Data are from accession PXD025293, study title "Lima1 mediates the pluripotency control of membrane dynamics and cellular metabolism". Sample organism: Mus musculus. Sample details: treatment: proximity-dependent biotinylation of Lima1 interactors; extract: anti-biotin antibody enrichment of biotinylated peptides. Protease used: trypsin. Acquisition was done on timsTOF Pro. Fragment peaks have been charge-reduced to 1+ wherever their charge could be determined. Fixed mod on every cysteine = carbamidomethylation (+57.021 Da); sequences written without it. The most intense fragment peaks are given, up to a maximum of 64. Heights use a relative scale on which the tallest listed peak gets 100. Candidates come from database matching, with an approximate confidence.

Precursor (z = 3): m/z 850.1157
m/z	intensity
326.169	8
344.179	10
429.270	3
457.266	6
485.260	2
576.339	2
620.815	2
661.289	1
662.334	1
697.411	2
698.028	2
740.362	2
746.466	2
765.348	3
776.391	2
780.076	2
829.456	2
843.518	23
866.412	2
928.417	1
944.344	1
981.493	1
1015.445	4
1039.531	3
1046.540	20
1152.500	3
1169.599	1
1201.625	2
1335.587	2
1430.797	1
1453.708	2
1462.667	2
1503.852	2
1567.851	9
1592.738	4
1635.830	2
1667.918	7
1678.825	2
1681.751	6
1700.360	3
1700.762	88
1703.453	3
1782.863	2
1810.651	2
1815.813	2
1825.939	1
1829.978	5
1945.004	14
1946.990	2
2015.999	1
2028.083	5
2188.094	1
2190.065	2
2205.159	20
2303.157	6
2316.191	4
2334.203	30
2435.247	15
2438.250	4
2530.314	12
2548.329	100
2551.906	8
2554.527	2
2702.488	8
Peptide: LTEIFDYVHNVM(ox)NIPHHIIVK, probability 99%
PTMs: oxidation on M12; Calculated monoisotopic mass: 2547.3308 Da; Share of listed intensity explained: 60%; Bond coverage: 14 of 20; Residues whose order the peaks leave open: Y7-V8, N10-N13, H16-I18
Ions assigned:
326.169	b3-18
344.179	b3
429.270	a4
457.266	b4
485.260	internal IPHH
697.411	internal PHHIIV
746.466	y6
843.518	y7
981.493	b8
1046.540	y17^2
1201.625	b20^2
1430.797	y12
1503.852	y13-64
1567.851	y13
1592.738	b13
1829.978	y15
1945.004	y16
2028.083	y17-64
2190.065	b18
2205.159	y18
2303.157	b19
2316.191	y19-18
2334.203	y19
2435.247	y20
2548.329	parent